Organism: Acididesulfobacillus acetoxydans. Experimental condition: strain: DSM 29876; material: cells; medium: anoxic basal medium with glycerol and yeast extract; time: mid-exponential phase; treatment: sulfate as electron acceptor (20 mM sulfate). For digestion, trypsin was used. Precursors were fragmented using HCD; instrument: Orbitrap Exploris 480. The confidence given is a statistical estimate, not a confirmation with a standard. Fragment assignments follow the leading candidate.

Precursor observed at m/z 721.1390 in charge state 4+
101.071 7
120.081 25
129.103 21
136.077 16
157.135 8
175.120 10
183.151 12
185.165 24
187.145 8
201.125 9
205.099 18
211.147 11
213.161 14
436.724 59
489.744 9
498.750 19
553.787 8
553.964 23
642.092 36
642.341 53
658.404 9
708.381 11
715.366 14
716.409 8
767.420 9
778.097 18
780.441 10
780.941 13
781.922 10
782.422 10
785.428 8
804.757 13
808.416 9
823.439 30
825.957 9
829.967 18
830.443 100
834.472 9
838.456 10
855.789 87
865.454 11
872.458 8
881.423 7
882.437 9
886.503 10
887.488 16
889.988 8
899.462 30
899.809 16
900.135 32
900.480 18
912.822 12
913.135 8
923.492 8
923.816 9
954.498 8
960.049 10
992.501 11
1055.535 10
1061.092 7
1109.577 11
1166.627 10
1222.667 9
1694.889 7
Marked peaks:
* 175.12 = y1 +R
* 708.38 = y13²⁺
* 781.92 = y14²⁺ +F
* 830.44 = y15²⁺ +P
* 553.96 = y15³⁺
* 715.37 = b6
* 899.46 = b8 +PS
* 498.75 = b9²⁺ +P
* 1109.58 = b10 +L
* 1222.67 = b11 +L
* 642.34 = y12-H2O²⁺
* 881.42 = b8-H2O
* 489.74 = b9-H2O²⁺
* 782.42 = b14-NH3²⁺
* 120.08 = imm F
Plausible peptides:
1. PFNRAEPSPLLPFNDDLALGRAMLAR [fairly confident]
Modified residues: none
Calculated mass: 2880.5069 Da
Bonds covered: 8 of 25
Protein: Hydrogenase expression/formation protein HypD (DEACI_0829, A0A8S0XVB3)
Position in protein: 2-27
Protein's organism: Acididesulfobacillus acetoxydans
Neutral mass: 2880.527 Da
Stretches of unproven order: P1-E6, P7-S8, N14-A25